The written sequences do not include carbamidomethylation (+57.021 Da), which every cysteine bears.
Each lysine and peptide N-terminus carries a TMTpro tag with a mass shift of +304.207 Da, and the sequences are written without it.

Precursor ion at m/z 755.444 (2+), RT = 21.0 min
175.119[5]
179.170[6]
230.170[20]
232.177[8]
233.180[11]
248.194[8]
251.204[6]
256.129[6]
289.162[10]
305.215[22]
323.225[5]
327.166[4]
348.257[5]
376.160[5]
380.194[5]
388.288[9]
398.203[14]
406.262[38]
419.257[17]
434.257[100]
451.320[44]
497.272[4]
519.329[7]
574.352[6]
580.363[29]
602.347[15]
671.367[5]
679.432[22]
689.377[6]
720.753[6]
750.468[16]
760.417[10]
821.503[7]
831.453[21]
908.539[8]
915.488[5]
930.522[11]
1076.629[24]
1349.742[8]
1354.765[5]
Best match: EPASAAVEK
Assignment confidence: near certain
Could also be: none in contention
Modifications: only the fixed ones; Elemental formula: C54[13C]14H114N12[15N]4O21; Calculated monoisotopic mass: 1508.8696 Da; Bonds covered: 7 of 8; Protein match: Cullin-9 (Cul9, A0A0G2K652); Residues: 445-453; Observed mass: 1508.873 Da; Stretches of unproven order: P2-A3
Matched peaks:
y(1) 451.320
y(2) 580.363
y(3) 679.432
y(4) 750.468
y(5) 821.503
y(6) 908.539
y(8) 1076.629
b(1) 434.257
b(3) 602.347
b(4) 689.377
b(5) 760.417
b(6) 831.453
b(7) 930.522
b(4)-H2O 671.367
a(1) 406.262
a(3) 574.352
internal-PAS 256.129
internal-PASA 327.166
internal-PASAA 398.203
internal-PASAAV 497.272
intact tag 305.215

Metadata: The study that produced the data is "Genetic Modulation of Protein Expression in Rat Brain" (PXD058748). Sample organism: Rattus norvegicus. Sample conditions: material: whole brain. Cleaved with trypsin. The fragmentation method was HCD, and the measurements were made on Orbitrap Fusion.